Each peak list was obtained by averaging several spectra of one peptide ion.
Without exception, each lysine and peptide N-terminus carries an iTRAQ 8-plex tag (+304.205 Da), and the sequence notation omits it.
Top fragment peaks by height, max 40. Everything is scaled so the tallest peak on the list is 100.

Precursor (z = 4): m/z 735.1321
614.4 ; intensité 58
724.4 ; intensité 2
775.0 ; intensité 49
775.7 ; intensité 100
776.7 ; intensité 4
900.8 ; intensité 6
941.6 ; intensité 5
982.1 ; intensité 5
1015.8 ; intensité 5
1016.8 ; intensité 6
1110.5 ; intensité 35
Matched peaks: y2 (614.4)
Best hit: FGVPMGYGGPHAAFLATSQ[Deamidated]EYK [tentative]

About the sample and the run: The sample is from Arabidopsis thaliana. Ions fragmented via CID. The fragment scans are low resolution (about ±0.5 m/z).